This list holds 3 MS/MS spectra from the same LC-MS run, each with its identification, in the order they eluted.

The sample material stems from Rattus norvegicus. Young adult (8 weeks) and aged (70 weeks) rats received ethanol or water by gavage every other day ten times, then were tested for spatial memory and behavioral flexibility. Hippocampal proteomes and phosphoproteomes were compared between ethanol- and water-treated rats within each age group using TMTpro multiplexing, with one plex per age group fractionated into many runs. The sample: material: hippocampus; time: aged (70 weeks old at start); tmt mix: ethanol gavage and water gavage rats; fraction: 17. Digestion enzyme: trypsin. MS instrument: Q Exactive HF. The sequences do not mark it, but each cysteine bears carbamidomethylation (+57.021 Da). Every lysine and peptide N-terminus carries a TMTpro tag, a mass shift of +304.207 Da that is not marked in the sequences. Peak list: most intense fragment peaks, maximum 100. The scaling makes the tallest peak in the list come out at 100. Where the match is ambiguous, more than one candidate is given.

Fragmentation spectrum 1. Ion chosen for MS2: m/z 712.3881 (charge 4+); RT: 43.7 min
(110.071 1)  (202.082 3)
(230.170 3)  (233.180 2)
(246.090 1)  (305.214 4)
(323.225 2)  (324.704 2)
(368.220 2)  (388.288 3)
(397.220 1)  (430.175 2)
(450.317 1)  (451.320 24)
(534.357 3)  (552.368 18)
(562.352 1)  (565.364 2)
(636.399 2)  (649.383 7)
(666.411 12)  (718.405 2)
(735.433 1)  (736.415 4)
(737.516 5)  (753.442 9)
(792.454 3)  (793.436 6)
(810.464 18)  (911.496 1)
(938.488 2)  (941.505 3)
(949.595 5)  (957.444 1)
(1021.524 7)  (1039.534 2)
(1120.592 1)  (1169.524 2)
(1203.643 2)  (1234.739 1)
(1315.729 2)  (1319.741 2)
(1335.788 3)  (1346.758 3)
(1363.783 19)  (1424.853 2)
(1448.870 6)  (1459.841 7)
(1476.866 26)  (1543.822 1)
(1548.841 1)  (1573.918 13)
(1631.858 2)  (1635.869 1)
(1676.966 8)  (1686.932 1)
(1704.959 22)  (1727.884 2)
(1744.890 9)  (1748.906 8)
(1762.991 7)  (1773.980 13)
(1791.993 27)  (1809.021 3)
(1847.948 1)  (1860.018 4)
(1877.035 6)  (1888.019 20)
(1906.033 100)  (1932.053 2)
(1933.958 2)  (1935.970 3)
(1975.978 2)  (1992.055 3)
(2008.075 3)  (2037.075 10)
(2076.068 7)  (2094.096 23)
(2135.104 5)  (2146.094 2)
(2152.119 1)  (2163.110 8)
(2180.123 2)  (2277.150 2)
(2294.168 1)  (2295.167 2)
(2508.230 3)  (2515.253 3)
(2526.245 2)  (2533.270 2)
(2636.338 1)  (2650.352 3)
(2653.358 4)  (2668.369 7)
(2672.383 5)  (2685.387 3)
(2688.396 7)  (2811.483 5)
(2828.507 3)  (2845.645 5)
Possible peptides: {"KPDREEIPMSNMGSNTK": "almost certain, 99%"}
Mods: only the fixed ones
Calculated monoisotopic mass: 2845.5248 Da
Backbone bonds with an ion: 14 of 16
Precursor neutral mass: 2845.523 Da
Assigned peaks:
int(SN)	202.082
int(NM)	246.090
whole tag	305.214
y3-18^2	324.704
y4-18^2	368.220
y5-17^2	397.220
int(PMSN)	430.175
y1	451.320
y2-18	534.357
y2	552.368
y3-17	649.383
y3	666.411
y4-18	735.433
y4-17	736.415
b1	737.516
y4	753.442
y5-18	792.454
y5-17	793.436
y5	810.464
y6	941.505
b3	949.595
b5	1234.739
a6	1335.788
b6-17	1346.758
b6	1363.783
a7	1448.870
b7-17	1459.841
b7	1476.866
b8	1573.918
a9	1676.966
b9	1704.959
b10-18	1773.980
b10	1791.993
b11-18	1888.019
b11	1906.033
b12	2037.075
b13-18	2076.068
b13	2094.096
b14-18	2163.110
b15-18	2277.150
b15	2295.167

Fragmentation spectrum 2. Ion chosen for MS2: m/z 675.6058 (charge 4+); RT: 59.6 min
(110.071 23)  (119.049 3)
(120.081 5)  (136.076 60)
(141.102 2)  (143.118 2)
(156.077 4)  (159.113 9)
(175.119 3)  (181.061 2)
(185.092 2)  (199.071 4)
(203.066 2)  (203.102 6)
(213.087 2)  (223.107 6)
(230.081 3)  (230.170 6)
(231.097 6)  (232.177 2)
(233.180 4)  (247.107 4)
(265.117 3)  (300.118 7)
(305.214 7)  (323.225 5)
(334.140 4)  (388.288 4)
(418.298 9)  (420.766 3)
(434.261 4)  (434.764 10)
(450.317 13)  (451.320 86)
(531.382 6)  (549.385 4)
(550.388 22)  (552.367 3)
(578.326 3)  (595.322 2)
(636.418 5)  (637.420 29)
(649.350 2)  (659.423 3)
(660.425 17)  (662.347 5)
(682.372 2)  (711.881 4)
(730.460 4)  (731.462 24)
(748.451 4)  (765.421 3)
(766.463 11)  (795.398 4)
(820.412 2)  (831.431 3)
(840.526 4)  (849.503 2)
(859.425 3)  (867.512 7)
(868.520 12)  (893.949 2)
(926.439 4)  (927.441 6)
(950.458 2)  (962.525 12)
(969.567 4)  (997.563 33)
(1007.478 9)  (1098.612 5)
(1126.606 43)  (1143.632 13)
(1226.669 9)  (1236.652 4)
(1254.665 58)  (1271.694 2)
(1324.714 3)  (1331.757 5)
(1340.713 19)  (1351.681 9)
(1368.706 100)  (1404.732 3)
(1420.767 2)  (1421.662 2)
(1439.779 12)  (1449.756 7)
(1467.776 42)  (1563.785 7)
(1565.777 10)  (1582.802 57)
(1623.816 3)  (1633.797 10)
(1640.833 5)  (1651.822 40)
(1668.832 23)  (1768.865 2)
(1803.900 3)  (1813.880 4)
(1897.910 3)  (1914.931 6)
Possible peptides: {"LLEAHEEQNVDSYTESVK": "almost certain, 99%"}
Mods: only the fixed ones
Calculated monoisotopic mass: 2698.3947 Da
Backbone bonds with an ion: 16 of 17
Precursor neutral mass: 2698.394 Da
Assigned peaks:
imm H	110.071
imm Y	136.076
int(DS)	203.066
int(TE-28)	203.102
int(TE-18)	213.087
int(TE)	231.097
int(YT-18)	247.107
int(YT)	265.117
whole tag	305.214
b1	418.298
y5^2	434.261
b5^2	434.764
y1	451.320
b2	531.382
y2	550.388
y3	637.420
b3	660.425
b4	731.462
y4-18	748.451
y4	766.463
a5	840.526
y5-18	849.503
y5	867.512
b5	868.520
a6	969.567
b6	997.563
a7	1098.612
b7	1126.606
a8	1226.669
b8-18	1236.652
b8	1254.665
a9	1340.713
b9-17	1351.681
b9	1368.706
a10	1439.779
b10-18	1449.756
b10	1467.776
b11-17	1565.777
b11	1582.802
b12-18	1651.822
y13-18	1813.880

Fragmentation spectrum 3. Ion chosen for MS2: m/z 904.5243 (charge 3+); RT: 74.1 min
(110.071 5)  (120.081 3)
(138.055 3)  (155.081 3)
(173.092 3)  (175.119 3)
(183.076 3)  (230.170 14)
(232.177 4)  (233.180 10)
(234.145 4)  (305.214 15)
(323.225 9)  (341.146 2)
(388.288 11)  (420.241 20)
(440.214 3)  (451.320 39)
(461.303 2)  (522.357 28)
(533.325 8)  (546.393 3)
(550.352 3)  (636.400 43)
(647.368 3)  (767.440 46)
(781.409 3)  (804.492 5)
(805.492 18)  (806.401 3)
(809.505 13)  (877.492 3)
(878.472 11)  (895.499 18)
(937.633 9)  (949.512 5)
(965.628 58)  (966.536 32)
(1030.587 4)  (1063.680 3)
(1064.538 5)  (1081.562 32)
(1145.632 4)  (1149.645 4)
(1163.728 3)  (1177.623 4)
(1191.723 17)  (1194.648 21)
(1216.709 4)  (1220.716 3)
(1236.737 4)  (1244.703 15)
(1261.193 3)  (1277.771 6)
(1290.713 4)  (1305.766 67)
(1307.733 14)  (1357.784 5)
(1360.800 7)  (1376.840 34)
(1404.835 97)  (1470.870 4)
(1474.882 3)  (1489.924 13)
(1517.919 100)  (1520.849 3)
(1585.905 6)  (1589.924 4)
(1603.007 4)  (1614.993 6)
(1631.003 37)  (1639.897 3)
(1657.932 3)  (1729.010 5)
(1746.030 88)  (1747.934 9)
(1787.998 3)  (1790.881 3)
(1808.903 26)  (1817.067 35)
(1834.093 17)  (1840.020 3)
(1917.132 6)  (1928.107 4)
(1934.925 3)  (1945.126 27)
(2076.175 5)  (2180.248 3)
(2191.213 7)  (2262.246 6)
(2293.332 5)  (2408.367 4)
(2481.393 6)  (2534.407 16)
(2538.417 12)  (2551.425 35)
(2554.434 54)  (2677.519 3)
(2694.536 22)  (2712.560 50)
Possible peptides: {"DLKPENVLLDAQMNAK": "almost certain, 99%"}
Mods: only the fixed ones
Calculated monoisotopic mass: 2710.5509 Da
Backbone bonds with an ion: 14 of 15
Precursor neutral mass: 2710.551 Da
Assigned peaks:
whole tag	305.214
int(PEN)	341.146
b1	420.241
int(PENV)	440.214
y1	451.320
y2	522.357
b2	533.325
int(LK)	546.393
y3	636.400
y4	767.440
y5-17	878.472
y5	895.499
a3	937.633
y6-17	949.512
b3	965.628
y6	966.536
y7-17	1064.538
y7	1081.562
a5	1163.728
y8-17	1177.623
b5	1191.723
y8	1194.648
a6	1277.771
y9-17	1290.713
b6	1305.766
y9	1307.733
a7	1376.840
b7	1404.835
a8	1489.924
b8	1517.919
y11	1520.849
a9	1603.007
b9	1631.003
b10-17	1729.010
b10	1746.030
b11	1817.067
a12	1917.132
b12-17	1928.107
b12	1945.126
b13	2076.175